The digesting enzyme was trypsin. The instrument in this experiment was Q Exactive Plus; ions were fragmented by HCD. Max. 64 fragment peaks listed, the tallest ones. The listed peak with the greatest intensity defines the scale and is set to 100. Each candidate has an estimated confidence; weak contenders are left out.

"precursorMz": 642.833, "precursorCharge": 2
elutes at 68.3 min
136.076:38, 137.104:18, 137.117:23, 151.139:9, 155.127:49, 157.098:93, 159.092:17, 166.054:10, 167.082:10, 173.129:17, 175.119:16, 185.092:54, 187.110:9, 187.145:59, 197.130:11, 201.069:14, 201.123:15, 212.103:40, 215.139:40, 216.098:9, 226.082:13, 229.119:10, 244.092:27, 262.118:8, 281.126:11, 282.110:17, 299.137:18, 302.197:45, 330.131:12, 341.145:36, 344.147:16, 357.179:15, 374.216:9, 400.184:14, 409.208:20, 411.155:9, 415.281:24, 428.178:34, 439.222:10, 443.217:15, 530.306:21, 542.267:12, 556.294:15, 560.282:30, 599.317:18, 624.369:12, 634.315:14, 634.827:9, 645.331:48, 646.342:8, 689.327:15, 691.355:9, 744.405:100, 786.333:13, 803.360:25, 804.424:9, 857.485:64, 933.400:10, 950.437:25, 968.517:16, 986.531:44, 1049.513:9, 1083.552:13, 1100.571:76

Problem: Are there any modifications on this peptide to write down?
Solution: Yes, the peptide has a heavy SILAC label on K11.

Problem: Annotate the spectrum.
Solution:
155.127: y1
302.197: y2
415.281: y3
530.306: y4
645.331: y5
744.405: y6
857.485: y7
986.531: y8
1100.571: y9
599.317: y10 2+
185.092: b2
299.137: b3
428.178: b4
137.117: y1-H2O
968.517: y8-H2O
1083.552: y9-NH3
167.082: b2-H2O
281.126: b3-H2O
282.110: b3-NH3
411.155: b4-NH3
157.098: a2
400.184: a4
634.315: prec-NH3 2+
201.123: int. DL-CO
212.103: int. PN
216.098: int. NE-CO
226.082: int. NE-H2O
229.119: int. DL
244.092: int. NE
330.131: int. VDD
341.145: int. PNE
344.147: int. DDL
357.179: int. NEL
443.217: int. LVDD

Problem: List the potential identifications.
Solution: SPNELVDDLFK[Label:13C(6)15N(2)] (confidence 99%)